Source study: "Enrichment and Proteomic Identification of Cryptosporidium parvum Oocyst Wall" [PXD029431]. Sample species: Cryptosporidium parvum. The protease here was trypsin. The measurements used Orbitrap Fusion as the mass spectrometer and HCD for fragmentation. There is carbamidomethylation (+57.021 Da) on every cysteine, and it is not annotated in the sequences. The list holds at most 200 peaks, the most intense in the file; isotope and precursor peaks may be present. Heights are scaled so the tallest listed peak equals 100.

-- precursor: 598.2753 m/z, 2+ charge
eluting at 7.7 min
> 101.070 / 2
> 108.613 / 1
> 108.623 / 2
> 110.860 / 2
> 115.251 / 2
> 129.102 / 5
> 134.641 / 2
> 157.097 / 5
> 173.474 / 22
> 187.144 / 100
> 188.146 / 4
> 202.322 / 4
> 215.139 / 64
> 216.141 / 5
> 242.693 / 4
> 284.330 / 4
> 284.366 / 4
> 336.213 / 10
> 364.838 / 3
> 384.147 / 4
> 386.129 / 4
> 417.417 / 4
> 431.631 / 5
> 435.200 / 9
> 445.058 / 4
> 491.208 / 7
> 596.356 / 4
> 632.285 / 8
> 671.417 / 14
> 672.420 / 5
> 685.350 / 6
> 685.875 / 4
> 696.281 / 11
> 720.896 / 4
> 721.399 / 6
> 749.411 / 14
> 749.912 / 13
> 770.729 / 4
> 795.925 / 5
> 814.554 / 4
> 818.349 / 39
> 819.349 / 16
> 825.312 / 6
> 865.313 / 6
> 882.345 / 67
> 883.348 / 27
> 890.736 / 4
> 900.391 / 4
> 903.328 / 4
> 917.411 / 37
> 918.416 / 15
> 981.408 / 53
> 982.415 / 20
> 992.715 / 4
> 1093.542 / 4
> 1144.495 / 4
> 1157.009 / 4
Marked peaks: y3 (435.200) | y5 (696.281) | y6 (825.312) | y7 (882.345) | y8 (981.408) | y8²⁺ (491.208) | b2 (215.139) | y1-H2O (129.102) | y7-CH4SO (818.349) | y7-NH3 (865.313) | y8-CH4SO (917.411) | a2 (187.144) | int(VG) (157.097) | imm(Q) (101.070) | a2 isotope (188.146) | b2 isotope (216.141) | y7-CH4SO isotope (819.349) | y7 isotope (883.348) | y8-CH4SO isotope (918.416) | y8 isotope (982.415)
ID: TLVGENM(ox)CQK
Conf.: confident
Modifications: oxidation on M7 | Chemical formula: C47H82N14O18S2 | Calculated monoisotopic mass: 1194.5373 Da | Share of listed intensity explained: 71% | Precursor neutral mass: 1194.536 Da | Peptide ends: one end was not made by the enzyme | Residues whose order the peaks leave open: T1-L2, N6-M7, C8-K10